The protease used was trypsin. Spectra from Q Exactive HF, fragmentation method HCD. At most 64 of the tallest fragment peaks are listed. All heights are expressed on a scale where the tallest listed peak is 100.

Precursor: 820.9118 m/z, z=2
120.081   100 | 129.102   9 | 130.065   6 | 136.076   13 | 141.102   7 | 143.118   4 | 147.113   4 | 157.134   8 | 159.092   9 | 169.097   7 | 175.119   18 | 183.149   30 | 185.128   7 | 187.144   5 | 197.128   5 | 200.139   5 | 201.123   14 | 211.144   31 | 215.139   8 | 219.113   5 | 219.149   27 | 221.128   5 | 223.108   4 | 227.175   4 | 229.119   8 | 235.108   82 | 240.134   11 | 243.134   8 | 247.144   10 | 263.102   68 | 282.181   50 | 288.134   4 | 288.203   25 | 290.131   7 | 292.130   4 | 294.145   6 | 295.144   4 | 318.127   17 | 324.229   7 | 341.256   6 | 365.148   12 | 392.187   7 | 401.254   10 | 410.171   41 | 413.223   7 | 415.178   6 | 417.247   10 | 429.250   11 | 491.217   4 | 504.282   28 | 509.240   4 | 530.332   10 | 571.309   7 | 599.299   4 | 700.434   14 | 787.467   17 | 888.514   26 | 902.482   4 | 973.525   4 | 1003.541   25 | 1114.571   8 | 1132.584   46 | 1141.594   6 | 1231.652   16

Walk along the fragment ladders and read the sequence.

Neutral mass 1639.809 Da (precursor m/z 820.9118, 2+).

y series, read from the C-terminus, beginning at water plus a proton (19.018):
y1 175.119: +156.101 = R
y2 288.203: +113.084 = L/I
y3 417.247: +129.044 = E
y4 530.332: +113.085 = L/I
y6 700.434: +170.102 = possibly A + V, or G + L/I
y7 787.467: +87.033 = S
y8 888.514: +101.047 = T
y9 1003.541: +115.027 = D
y10 1132.584: +129.043 = E
y11 1231.652: +99.068 = V
Step from the final y ion to the whole peptide (MH+): 409.16 = an unread stretch

b ions, from the N-terminus, starting at a proton (1.007):
b2 263.102: +262.095 = possibly D + F, or M + M
b3 410.171: +147.069 = F
b4 509.240: +99.069 = V

Combined: [262.095]FVEDTS[170.102]LELR. These steps give only the mass of each gap. Mass does not tell L from I, so L stands for either.

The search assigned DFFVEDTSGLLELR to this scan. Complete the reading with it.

The gap of 262.095 is DF, calculated 262.095.
The gap of 170.102 is GL, calculated 170.106.
The whole peptide comes to 1639.809 Da, against 1639.809 measured.

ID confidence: 0.99
Assignments: 120.081: immonium F | 175.119: y_1+ | 201.123: VE-CO internal | 215.139: LE-CO internal | 219.149: FV-CO internal | 227.175: LL internal | 229.119: VE internal | 235.108: a_2+ | 243.134: LE internal | 247.144: FV internal | 263.102: b_2+ | 288.203: y_2+ | 295.144: FF internal | 410.171: b_3+ | 417.247: y_3+ | 491.217: FVED internal | 509.240: b_4+ | 530.332: y_4+ | 700.434: y_6+ | 787.467: y_7+ | 888.514: y_8+ | 1003.541: y_9+ | 1114.571: y_10-H2O+ | 1132.584: y_10+ | 1231.652: y_11+